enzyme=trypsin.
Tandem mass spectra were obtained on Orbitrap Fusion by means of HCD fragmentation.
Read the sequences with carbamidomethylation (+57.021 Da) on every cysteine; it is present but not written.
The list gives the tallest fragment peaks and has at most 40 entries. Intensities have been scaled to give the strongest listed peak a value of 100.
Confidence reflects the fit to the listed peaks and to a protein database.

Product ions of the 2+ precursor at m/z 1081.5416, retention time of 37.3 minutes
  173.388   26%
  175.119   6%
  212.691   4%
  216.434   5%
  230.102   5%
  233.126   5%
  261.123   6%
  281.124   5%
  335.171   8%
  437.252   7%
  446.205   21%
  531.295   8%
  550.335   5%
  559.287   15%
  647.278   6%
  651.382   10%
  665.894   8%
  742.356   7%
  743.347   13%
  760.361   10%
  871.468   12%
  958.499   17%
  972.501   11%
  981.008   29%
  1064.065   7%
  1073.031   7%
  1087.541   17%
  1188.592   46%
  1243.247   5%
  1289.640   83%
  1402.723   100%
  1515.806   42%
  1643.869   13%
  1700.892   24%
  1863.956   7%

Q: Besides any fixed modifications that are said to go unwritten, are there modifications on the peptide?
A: Yes. On the peptide: deamidation on Q11.

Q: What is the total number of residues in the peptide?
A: Peptide length = 19 residues.

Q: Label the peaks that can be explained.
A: 1402.723 y12, 1289.640 y11, 1188.592 y10, 1515.806 y13, 981.008 y17^2, 1700.892 y15, 446.205 int(PYGQ), 958.499 y8, 1087.541 y9, 559.287 int(PYGQI), 1643.869 y14, 871.468 y7, 760.361 b7, 651.382 y5, 742.356 b7-H2O, 1073.031 prec-NH3^2, 1863.956 y16, 437.252 y3, 647.278 b6, 261.123 int(PY), 175.119 y1, 233.126 int(PY-CO), 281.124 b3-H2O, 550.335 y4

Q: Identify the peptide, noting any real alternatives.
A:
* NSPYGQILTTQ[+0.9840]SGYTLYVR (0.99)

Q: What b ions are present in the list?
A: b6 and b7.

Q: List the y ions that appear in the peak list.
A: y1, y3, y4, y5, y7, y8, y9, y10, y11, y12, y13, y14, y15, y16 and y17.